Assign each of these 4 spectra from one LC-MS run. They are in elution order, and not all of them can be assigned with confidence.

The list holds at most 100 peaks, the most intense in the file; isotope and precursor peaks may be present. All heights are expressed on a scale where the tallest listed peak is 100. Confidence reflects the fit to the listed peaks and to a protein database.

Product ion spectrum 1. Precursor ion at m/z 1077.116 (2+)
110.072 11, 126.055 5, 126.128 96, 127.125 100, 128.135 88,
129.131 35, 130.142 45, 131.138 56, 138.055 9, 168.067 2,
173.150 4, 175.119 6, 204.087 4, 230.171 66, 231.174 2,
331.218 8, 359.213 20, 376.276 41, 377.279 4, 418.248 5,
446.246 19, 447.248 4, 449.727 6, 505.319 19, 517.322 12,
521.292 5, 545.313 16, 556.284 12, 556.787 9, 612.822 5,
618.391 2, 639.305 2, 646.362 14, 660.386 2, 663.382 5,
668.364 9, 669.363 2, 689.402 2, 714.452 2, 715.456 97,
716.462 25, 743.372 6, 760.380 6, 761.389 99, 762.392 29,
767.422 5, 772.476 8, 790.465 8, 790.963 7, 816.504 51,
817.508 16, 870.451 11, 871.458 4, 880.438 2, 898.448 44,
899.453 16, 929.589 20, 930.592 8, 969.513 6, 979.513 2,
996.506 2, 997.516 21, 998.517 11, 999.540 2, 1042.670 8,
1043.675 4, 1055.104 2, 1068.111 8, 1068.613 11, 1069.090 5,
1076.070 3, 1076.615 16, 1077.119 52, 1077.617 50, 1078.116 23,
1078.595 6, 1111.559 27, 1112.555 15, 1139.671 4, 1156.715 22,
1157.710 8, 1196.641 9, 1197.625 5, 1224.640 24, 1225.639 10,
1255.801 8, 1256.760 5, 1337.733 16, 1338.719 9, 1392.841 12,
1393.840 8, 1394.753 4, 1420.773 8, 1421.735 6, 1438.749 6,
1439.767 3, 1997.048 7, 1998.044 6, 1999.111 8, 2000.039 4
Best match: [+229.1629]-ESVTDHVNLITPLEK[+229.1629] (prob. 0.99)
Chemical formula: C90[13C]8H163N21[15N]2O30
Calculated mass: 2152.2145 Da
Explained intensity: 87%
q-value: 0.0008
Identified fragments: 110.072 [immonium H], 126.128 [tag reporter], 127.125 [tag reporter], 128.135 [tag reporter], 129.131 [tag reporter], 130.142 [tag reporter], 131.138 [tag reporter], 230.171 [cleaved tag], 231.174 [cleaved tag iso1], 331.218 [a1], 359.213 [b1], 376.276 [y1], 377.279 [y1 iso1], 418.248 [a2], 446.246 [b2], 447.248 [b2 iso1], 505.319 [y2], 517.322 [a3], 545.313 [b3], 556.284 [b8++], 556.787 [b8++ iso1], 612.822 [b9++], 646.362 [b4], 715.456 [y4], 716.462 [y4 iso1], 743.372 [b5-H2O], 761.389 [b5], 762.392 [b5 iso1], 816.504 [y5], 817.508 [y5 iso1], 870.451 [a6], 871.458 [a6 iso1], 880.438 [b6-H2O], 898.448 [b6], 899.453 [b6 iso1], 929.589 [y6], 930.592 [y6 iso1], 979.513 [b7-H2O], 997.516 [b7], 998.517 [b7 iso1], 1042.670 [y7], 1043.675 [y7 iso1], 1068.111 [precursor-H2O++], 1068.613 [precursor-H2O++ iso1], 1077.119 [precursor++], 1077.617 [precursor++ iso1], 1078.116 [precursor++ iso2], 1111.559 [b8], 1112.555 [b8 iso1], 1156.715 [y8], 1157.710 [y8 iso1], 1196.641 [a9], 1224.640 [b9], 1225.639 [b9 iso1], 1337.733 [b10], 1392.841 [y10], 1393.840 [y10 iso1], 1420.773 [b11-H2O]

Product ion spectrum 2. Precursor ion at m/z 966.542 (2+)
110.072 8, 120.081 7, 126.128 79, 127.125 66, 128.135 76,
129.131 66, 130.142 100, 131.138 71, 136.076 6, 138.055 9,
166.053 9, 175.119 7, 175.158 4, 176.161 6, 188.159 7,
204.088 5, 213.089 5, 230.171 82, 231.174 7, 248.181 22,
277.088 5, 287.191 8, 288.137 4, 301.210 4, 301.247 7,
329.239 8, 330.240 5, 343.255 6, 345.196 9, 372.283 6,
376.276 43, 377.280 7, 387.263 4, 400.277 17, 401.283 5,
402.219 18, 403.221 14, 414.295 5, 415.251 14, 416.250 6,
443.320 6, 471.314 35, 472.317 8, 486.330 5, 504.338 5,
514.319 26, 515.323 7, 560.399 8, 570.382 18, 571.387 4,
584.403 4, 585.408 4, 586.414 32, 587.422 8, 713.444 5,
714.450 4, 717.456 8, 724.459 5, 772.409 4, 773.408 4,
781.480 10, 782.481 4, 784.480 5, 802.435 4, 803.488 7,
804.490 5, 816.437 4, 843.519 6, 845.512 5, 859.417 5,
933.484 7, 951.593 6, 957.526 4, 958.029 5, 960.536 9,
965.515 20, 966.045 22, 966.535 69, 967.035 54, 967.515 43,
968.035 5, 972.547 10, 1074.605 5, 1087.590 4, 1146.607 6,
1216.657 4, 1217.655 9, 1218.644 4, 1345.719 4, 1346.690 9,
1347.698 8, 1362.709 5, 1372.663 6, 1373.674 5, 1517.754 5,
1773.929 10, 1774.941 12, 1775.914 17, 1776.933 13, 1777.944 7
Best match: [+229.1629]-GLAVFQDEGAEPLK[+229.1629] (prob. 0.99)
Chemical formula: C82[13C]8H144N18[15N]2O26
Calculated mass: 1931.0770 Da
Explained intensity: 57%
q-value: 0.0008
Identified fragments: 120.081 [immonium F], 126.128 [tag reporter], 127.125 [tag reporter], 128.135 [tag reporter], 129.131 [tag reporter], 130.142 [tag reporter], 131.138 [tag reporter], 230.171 [cleaved tag], 231.174 [cleaved tag iso1], 287.191 [b1], 372.283 [a2], 376.276 [y1], 377.280 [y1 iso1], 400.277 [b2], 401.283 [b2 iso1], 443.320 [a3], 471.314 [b3], 472.317 [b3 iso1], 570.382 [b4], 571.387 [b4 iso1], 586.414 [y3], 587.422 [y3 iso1], 717.456 [b5], 843.519 [y6], 845.512 [b6], 957.526 [precursor-H2O++], 958.029 [precursor-NH3++], 960.536 [b7], 972.547 [y7], 1087.590 [y8], 1146.607 [b9], 1217.655 [b10], 1346.690 [b11], 1347.698 [b11 iso1], 1362.709 [y10]

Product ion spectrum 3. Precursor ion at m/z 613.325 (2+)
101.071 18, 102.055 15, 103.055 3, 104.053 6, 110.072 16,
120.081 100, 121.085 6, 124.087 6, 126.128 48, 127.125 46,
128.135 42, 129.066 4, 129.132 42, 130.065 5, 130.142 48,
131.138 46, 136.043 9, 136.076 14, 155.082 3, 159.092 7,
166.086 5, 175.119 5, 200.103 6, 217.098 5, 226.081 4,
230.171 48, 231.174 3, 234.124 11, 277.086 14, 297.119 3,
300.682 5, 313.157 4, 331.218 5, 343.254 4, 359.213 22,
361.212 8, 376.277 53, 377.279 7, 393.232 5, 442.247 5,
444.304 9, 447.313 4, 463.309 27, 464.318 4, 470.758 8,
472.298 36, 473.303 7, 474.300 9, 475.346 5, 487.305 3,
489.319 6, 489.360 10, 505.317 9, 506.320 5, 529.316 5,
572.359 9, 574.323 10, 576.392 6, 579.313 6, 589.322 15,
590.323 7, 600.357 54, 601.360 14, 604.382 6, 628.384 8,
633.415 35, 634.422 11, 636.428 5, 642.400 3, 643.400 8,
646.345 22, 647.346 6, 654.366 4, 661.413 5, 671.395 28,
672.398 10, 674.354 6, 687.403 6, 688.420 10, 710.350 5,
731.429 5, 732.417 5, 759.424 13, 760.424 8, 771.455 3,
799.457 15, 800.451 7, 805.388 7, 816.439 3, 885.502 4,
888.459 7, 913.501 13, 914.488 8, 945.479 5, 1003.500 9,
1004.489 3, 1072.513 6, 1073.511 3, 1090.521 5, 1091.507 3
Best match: [+229.1629]-EIQAQNFF (prob. 0.99)
Chemical formula: C54[13C]4H85N12[15N]O16
Calculated mass: 1224.6342 Da
Explained intensity: 56%
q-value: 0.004
Identified fragments: 101.071 [immonium Q], 102.055 [immonium E], 120.081 [immonium F], 121.085 [immonium F iso1], 126.128 [tag reporter], 127.125 [tag reporter], 128.135 [tag reporter], 129.132 [tag reporter], 130.142 [tag reporter], 131.138 [tag reporter], 166.086 [y1], 230.171 [cleaved tag], 231.174 [cleaved tag iso1], 313.157 [y2], 331.218 [a1], 359.213 [b1], 444.304 [a2], 472.298 [b2], 473.303 [b2 iso1], 572.359 [a3], 600.357 [b3], 601.360 [b3 iso1], 643.400 [a4], 654.366 [b4-NH3], 671.395 [b4], 672.398 [b4 iso1], 771.455 [a5], 799.457 [b5], 885.502 [a6], 913.501 [b6]

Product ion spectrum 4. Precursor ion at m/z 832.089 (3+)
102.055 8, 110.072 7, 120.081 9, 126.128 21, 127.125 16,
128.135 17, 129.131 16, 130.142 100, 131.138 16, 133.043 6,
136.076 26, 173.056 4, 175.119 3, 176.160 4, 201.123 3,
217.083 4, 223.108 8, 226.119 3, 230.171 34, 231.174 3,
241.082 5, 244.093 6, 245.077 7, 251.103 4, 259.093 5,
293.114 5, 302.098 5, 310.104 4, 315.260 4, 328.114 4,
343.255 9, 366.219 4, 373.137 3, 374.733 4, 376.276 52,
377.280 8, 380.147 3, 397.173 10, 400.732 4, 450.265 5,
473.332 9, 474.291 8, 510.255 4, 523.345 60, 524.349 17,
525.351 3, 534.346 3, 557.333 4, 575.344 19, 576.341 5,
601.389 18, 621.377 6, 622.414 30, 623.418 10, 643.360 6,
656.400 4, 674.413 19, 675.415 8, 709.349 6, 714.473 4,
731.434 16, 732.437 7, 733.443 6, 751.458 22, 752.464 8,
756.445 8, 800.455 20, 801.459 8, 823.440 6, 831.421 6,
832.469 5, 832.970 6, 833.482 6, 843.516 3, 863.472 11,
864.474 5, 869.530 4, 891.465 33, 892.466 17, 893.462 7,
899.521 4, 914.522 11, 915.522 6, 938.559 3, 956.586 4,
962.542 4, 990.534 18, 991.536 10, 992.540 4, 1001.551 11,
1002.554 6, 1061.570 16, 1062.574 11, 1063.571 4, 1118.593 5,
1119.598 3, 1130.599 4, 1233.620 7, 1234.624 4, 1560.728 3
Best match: unassigned

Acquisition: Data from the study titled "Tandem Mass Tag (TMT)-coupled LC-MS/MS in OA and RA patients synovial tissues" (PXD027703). Species of origin: Homo sapiens. Experimental condition: run type: fraction series; material: synovial tissue; mixed groups: rheumatoid arthritis pools and osteoarthritis pools; extract: high pH reversed-phase peptide fraction. Digest: trypsin. The peptide ions were fragmented by HCD; the mass spectrometer was Q Exactive.